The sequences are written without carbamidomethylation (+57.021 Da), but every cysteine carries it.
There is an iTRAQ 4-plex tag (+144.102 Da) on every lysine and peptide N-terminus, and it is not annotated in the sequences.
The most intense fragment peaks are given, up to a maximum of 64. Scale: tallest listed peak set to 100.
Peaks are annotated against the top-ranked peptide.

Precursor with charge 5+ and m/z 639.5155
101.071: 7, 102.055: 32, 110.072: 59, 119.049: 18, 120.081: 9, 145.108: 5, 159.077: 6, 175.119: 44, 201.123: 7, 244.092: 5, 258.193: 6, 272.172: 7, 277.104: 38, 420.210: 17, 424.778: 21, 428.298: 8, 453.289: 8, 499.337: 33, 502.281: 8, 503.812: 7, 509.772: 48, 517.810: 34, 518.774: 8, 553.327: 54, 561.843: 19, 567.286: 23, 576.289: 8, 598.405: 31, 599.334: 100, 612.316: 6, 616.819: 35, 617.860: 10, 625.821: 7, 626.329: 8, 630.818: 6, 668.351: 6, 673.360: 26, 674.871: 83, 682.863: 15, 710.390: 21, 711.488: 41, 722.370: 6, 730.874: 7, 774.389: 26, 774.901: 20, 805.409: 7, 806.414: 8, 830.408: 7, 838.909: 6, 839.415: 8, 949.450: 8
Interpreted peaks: y5 at 599.334; b12++ at 674.871; H immonium at 110.072; b10++ at 553.327; y9-H3PO4++ at 509.772; y1 at 175.119; b6 at 711.488; y11-H3PO4++ at 616.819; b9++ at 517.810; b4 at 499.337; E immonium at 102.055; b5 at 598.405; y14-H3PO4++ at 774.389; y12-H3PO4++ at 673.360; y10-H3PO4++ at 567.286; b7++ at 424.778; b13++ at 710.390; b8++ at 453.289; y15-H3PO4++ isotope at 839.415; y4 at 502.281; b3 at 428.298; Q immonium at 101.071; y13-H3PO4++ at 730.874; y7-H3PO4 at 805.409; y15-H3PO4++ at 838.909; b1 at 258.193; y6-H3PO4 at 668.351; tag ion at 145.108; int(QD) at 244.092
Candidate: LGIAVIHGEAQDAESDLVDGRHS[Phospho]PPMVR
Probability correct: 99%
Runners-up: n/a
Mods: phosphorylation on S23; Bonds covered: 14 of 27; Species: Mus musculus; Observed mass: 3192.541 Da

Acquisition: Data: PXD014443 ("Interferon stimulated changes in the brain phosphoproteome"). The sample was taken from Mus musculus. Recorded for this sample: material: primary astrocytes; extract: singly phosphorylated peptides; fraction: 2. The digest was prepared with trypsin. Recorded on Q Exactive.